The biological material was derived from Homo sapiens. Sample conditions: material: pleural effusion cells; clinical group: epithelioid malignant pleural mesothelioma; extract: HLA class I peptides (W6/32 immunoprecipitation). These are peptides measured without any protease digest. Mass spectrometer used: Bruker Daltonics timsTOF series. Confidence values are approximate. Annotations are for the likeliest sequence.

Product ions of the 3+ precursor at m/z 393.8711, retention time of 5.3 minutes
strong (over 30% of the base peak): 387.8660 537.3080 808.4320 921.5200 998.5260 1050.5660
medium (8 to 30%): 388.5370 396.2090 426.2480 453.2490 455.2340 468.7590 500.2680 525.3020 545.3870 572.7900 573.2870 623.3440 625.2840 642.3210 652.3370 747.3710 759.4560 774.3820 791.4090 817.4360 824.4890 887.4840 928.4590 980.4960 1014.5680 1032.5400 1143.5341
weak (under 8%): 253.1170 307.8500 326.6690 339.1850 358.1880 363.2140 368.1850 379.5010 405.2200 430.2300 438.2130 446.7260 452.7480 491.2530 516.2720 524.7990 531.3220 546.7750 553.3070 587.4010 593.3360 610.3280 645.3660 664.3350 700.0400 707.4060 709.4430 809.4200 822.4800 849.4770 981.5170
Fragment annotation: 253.1170 y2 +AY; 537.3080 y4 +KR; 652.3370 y5 +D; 326.6690 y5++; 808.4320 y6 +R; 921.5200 y7 +L; 1050.5660 y8 +E; 998.5260 b8; 791.4090 y6-NH3; 396.2090 y6-NH3++; 452.7480 y7-NH3++; 1032.5400 y8-H2O; 625.2840 b5-H2O; 981.5170 b8-NH3; 491.2530 b8-NH3++; 387.8660 precursor-H2O+++
First choice: EELRDKRAY
ID confidence: 99%
Close rivals: -
Molecular formula: C50H82N16O17; Theoretical neutral mass: 1178.6044 Da; Error: -10.9 ppm; Bond coverage: 7 of 8; Source protein: Protein KRI1 homolog (KRI1, Q8N9T8); Organism: Homo sapiens; Precursor neutral mass: 1178.591 Da; Order not fixed by the main ion series: K6-R7